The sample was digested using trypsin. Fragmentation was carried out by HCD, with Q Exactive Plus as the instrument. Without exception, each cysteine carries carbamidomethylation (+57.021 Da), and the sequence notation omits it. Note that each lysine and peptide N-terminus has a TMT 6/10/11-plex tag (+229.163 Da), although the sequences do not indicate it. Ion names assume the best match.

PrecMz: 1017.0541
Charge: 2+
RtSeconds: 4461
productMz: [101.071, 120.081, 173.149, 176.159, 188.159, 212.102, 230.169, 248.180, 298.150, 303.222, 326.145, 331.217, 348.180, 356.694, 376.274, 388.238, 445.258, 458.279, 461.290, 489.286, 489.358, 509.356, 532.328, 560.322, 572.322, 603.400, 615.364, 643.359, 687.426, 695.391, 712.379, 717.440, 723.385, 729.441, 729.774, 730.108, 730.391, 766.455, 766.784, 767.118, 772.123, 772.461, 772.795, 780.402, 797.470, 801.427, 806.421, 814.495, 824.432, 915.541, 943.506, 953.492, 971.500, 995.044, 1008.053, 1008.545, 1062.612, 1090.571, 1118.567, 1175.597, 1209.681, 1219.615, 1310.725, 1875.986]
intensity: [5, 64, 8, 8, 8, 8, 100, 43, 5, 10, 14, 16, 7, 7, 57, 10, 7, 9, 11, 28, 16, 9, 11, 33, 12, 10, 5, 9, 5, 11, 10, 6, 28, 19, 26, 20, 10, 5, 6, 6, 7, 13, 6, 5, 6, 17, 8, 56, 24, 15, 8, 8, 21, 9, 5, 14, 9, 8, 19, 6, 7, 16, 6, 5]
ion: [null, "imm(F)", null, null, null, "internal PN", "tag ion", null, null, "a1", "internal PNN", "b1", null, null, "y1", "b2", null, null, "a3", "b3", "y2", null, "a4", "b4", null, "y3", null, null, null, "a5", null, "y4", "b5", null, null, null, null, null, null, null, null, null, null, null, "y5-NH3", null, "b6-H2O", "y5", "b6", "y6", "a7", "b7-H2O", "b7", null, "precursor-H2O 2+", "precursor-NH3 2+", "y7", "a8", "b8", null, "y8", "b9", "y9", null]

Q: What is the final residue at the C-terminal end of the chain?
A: Lysine, symbol K.

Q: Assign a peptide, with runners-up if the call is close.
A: TGTAYTFFTPNNIK
Chance of being right: 99%
Alternatives: none

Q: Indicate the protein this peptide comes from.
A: Probable ATP-dependent RNA helicase DDX5 (Ddx5, Q61656), residues 438 to 451.

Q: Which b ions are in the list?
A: b1, b2, b3, b4, b5, b6, b7, b8 and b9.

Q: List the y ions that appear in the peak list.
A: y1, y2, y3, y4, y5, y6, y7, y8 and y9.

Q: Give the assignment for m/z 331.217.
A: That's b1 at m/z 331.217, in other words the first residue (T), charge 1+.